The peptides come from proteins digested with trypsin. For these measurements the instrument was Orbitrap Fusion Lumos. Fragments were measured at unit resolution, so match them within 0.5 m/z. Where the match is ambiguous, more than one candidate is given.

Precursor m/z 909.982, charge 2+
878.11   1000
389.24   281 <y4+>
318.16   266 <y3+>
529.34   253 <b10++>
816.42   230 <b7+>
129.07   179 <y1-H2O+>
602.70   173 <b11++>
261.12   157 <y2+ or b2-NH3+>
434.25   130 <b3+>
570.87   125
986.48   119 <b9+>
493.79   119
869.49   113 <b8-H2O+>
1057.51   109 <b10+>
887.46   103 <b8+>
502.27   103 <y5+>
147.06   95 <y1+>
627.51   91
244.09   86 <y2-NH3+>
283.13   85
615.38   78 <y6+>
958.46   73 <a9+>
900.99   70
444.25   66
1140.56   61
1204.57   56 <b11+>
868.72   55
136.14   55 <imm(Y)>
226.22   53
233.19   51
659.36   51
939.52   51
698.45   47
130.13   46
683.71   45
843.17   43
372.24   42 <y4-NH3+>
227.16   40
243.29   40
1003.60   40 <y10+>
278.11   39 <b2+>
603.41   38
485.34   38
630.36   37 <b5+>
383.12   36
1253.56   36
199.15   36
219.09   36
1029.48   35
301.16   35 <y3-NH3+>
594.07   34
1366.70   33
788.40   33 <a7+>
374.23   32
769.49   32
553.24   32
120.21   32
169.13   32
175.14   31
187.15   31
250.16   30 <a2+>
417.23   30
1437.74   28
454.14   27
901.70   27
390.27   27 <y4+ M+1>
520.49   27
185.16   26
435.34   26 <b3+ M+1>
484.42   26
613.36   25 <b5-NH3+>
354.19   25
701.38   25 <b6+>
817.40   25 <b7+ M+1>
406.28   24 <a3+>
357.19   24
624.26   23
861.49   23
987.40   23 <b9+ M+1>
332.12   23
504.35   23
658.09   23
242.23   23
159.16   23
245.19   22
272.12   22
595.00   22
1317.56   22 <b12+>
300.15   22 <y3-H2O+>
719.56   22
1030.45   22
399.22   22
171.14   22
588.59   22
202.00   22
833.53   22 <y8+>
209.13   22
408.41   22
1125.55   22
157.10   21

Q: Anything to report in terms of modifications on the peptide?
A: Yes: oxidation on M11.

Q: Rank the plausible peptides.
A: NYRPVADAVAM[+15.9949]LLAGNK
Estimated probability: 0.99

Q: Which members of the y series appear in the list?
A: y1, y3, y4, y5, y6, y8 and y10.

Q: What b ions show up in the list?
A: b2, b3, b5, b6, b7, b8, b9, b10, b11 and b12.

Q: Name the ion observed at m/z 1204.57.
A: m/z 1204.57 corresponds to b11+, i.e. the first 11 residues (NYRPVADAVAM), charge 1+.

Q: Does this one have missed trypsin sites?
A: Missed sites: 0.